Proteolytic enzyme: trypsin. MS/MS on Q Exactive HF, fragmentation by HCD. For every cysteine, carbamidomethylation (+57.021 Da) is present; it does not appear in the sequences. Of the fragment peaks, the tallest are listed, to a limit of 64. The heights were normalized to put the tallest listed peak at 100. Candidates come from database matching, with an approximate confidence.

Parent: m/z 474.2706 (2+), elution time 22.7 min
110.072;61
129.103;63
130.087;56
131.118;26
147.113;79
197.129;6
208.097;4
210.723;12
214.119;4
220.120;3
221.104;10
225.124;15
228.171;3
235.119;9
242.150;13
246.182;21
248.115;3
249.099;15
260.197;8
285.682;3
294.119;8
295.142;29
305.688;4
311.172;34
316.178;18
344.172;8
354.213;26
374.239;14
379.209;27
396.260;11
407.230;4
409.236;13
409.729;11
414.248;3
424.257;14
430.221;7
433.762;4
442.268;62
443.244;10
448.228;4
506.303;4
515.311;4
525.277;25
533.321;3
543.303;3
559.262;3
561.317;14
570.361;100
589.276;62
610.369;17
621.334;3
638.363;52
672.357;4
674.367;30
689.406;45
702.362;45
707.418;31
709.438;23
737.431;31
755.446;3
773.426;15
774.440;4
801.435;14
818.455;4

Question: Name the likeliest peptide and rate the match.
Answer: RAVDM[Oxidation]LVK (very high, 98%)

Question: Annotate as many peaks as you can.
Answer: 147.11 y1; 246.18 y2; 506.30 y4; 621.33 y5; 311.17 y5^2; 589.28 b5; 295.14 b5^2; 702.36 b6; 801.44 b7; 129.10 y1-H2O; 130.09 y1-NH3; 228.17 y2-H2O; 773.43 y7-H2O; 525.28 b5-CH4SO; 638.36 b6-CH4SO; 737.43 b7-CH4SO; 674.37 a6

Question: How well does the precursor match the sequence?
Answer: A theoretical m/z of 474.2708 puts the error at -0.4 ppm.